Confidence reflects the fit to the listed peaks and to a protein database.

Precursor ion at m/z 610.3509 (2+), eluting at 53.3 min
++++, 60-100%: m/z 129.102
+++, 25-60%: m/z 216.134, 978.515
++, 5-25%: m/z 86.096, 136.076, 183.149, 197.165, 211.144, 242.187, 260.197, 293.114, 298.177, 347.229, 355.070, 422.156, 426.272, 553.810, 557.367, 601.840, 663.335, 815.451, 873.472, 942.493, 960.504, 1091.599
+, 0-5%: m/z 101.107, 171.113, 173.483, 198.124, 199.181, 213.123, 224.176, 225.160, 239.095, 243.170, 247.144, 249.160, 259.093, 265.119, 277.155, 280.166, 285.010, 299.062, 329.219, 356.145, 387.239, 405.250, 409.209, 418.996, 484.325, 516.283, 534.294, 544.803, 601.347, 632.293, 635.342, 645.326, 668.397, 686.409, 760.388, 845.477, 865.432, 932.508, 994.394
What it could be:
1. KLYEEPLSKL - very strong, 99%
Chemical formula: C57H94N12O17
Calculated monoisotopic mass: 1218.6860 Da
Matched intensity: 65%
Cleavages seen: 9 of 9
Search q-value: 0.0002
Taxon: Homo sapiens
Neutral mass: 1218.687 Da
Residues the ladder does not order: none
Fragment assignments:
86.096 → immonium L/I
101.107 → a1
136.076 → immonium Y
183.149 → internal PL-CO
198.124 → internal SK-H2O
211.144 → internal PL
216.134 → internal SK
224.176 → b2-H2O
225.160 → b2-NH3
242.187 → b2
243.170 → y2-NH3
249.160 → internal LY-CO
259.093 → internal EE
260.197 → y2
265.119 → internal YE-CO
277.155 → internal LY
280.166 → internal PLS-H2O
293.114 → internal YE
298.177 → internal PLS
329.219 → y3-H2O
347.229 → y3
356.145 → internal EEP
387.239 → b3-H2O
405.250 → b3
422.156 → internal YEE
426.272 → internal PLSK
516.283 → b4-H2O
534.294 → b4
544.803 → b9^2+
557.367 → y5
601.347 → precursor-H2O^2+
601.840 → precursor-NH3^2+
635.342 → a5
645.326 → b5-H2O
663.335 → b5
668.397 → y6-H2O
686.409 → y6
760.388 → b6
815.451 → y7
845.477 → a7
873.472 → b7
932.508 → a8
942.493 → b8-H2O
960.504 → b8
978.515 → y8
1091.599 → y9

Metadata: The sample was prepared from Homo sapiens. Experimental condition: run type: fraction series; strain: SK-N-MC expressing HLA-A*02:01; material: cells; health: Ewing sarcoma; treatment: interferon gamma; dose: 100 IU/mL; time: 24 h; extract: HLA class I peptides (bb7.2 immunoprecipitation); fraction: 1. The workflow contained no protease digestion step. Note that the data were acquired on Orbitrap Fusion with HCD fragmentation.